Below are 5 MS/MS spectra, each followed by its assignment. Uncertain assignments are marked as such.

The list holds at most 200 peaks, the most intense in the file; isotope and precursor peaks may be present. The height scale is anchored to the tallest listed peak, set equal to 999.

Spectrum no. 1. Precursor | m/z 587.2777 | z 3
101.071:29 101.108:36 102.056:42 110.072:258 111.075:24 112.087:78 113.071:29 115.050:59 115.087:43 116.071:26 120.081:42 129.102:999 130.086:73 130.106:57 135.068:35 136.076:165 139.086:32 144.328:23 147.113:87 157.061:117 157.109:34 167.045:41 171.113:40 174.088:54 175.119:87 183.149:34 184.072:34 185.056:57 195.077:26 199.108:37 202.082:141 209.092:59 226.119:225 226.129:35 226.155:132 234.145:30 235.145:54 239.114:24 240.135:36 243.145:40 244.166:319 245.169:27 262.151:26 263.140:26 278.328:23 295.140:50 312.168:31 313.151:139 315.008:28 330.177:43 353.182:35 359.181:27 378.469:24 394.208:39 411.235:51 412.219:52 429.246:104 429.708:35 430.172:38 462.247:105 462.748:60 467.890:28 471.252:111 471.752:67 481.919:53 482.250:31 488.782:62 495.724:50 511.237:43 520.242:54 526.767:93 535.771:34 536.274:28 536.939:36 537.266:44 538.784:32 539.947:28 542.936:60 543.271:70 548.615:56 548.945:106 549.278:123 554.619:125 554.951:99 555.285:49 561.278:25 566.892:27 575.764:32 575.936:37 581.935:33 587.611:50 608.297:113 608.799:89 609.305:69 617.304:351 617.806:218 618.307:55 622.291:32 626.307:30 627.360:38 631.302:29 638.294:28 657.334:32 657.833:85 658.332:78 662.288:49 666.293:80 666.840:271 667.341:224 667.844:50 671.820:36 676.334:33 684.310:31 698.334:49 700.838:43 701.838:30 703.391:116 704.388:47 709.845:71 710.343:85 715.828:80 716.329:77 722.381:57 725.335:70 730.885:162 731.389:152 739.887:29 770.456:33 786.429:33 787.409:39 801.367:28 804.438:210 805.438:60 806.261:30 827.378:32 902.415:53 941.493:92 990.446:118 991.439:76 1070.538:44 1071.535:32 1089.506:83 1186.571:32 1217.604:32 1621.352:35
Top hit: SNKVYEHTSRFS[Phospho]PK
Match probability: 85%
Alternatives: SNKVYEHTS[Phospho]RFSPK, 10%
Modified residues: phosphorylation on S12
Backbone bonds with an ion: 8 of 13
Observed mass: 1758.811 Da
Explained peaks (top candidate): y_1-H2O = 129.102, y_10-H3PO4++ = 617.304, y_2 = 244.166, imm(H) = 110.072, y_10-H3PO4++ isotope = 617.806, y_7-H3PO4 = 804.438, imm(Y) = 136.076, y_12-H3PO4++ = 730.885, y_12-H3PO4++ isotope = 731.389, b_2 = 202.082, b_3-NH3 = 313.151, y_2-H2O = 226.155, precursor-H3PO4+++ = 554.619, y_6-H3PO4 = 703.391, y_8-H3PO4++ = 471.252, b_4 = 429.246, precursor-H3PO4+++ isotope = 554.951, y_8-H3PO4 = 941.493, y_1 = 147.113, b_12-H3PO4++ isotope = 710.343, y_11++ = 715.828, y_10++ = 666.293, imm(R-NH3) = 112.087, y_11++ isotope = 716.329, y_1-NH3 = 130.086, b_12-H3PO4++ = 709.845, y_8-H3PO4++ isotope = 471.752, y_7-H3PO4 isotope = 805.438, y_1-H2O isotope = 130.106, b_2-NH3 = 185.056, y_10-H3PO4++ 2nd isotope = 618.307, internal VY-CO = 235.145, a_2 = 174.088, y_8++ = 520.242, y_7 = 902.415, b_4-NH3 = 412.219, b_4-H2O = 411.235, precursor-H3PO4+++ 2nd isotope = 555.285, y_6-H3PO4 isotope = 704.388, y_9-H3PO4 = 1070.538, y_8-H2O++ = 511.237, b_3 = 330.177, imm(E) = 102.056, imm(F) = 120.081, internal NK = 243.145, internal YEH = 430.172, imm(K) = 101.108, b_7++ = 429.708, y_9-H3PO4++ = 535.771, b_2-H2O = 184.072, y_9-H3PO4 isotope = 1071.535, internal HTSR = 482.250, b_3-H2O = 312.168, y_9-H3PO4++ isotope = 536.274, y_6 = 801.367, y_2 isotope = 245.169, internal VY = 263.140, imm(H) isotope = 111.075, internal HT = 239.114

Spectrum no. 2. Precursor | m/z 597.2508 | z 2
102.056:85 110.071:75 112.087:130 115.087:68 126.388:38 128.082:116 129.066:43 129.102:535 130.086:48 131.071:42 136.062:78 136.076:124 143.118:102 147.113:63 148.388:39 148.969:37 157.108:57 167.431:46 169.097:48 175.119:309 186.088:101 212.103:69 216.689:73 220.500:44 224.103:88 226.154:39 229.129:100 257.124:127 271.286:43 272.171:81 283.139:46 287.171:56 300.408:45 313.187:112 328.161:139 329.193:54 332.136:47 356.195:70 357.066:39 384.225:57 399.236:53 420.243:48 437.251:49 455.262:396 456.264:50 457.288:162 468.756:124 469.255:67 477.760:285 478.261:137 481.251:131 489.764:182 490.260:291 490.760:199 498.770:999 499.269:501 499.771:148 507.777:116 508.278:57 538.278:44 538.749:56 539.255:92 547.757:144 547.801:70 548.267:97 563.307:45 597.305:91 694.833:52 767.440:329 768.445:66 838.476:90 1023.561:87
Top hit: no confident match
Observed mass: 1192.487 Da

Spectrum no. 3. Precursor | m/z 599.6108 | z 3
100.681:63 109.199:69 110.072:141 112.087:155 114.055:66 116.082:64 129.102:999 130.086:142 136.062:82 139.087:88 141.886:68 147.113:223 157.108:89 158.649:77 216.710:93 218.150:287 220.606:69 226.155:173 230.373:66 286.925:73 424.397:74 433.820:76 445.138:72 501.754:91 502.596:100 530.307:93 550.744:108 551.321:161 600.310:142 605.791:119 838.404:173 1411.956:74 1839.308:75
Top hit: no peptide assigned
Observed mass: 1795.811 Da

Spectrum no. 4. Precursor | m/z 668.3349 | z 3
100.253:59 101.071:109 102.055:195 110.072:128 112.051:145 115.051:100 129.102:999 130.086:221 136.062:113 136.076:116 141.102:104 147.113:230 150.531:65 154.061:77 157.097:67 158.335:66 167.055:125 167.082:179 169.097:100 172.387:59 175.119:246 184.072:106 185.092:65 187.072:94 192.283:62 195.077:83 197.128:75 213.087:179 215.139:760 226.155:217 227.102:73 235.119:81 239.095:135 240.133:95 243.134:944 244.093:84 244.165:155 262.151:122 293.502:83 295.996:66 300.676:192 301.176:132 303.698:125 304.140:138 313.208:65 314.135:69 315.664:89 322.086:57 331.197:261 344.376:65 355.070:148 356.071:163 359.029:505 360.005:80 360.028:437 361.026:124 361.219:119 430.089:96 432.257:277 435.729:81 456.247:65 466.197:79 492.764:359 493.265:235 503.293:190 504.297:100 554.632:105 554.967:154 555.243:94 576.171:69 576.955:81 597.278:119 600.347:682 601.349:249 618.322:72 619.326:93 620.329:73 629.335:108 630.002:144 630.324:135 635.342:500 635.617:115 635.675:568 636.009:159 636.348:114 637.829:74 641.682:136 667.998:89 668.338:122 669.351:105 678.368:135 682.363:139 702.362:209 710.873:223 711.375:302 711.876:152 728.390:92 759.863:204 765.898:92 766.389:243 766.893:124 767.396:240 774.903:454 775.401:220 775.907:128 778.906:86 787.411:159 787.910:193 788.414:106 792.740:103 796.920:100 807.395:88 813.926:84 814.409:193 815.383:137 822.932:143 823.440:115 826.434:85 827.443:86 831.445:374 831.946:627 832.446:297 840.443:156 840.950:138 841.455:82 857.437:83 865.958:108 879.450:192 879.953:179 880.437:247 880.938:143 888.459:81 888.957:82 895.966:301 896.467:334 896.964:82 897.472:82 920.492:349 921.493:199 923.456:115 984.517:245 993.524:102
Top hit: no peptide assigned
Observed mass: 2001.983 Da

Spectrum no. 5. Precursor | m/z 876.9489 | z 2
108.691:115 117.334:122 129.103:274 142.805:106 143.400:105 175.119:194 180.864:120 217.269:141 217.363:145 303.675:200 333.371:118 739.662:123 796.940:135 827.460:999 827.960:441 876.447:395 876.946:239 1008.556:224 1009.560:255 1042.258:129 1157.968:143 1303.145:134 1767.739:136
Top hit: no reliable match
Observed mass: 1751.883 Da

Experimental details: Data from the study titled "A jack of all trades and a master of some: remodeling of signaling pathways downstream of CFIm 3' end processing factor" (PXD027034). The sample was taken from Homo sapiens. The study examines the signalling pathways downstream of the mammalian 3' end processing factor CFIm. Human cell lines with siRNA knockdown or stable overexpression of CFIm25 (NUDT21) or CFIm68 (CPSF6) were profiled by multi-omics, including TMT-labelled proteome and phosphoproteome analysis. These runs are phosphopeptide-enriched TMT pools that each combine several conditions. Recorded on Q Exactive HF.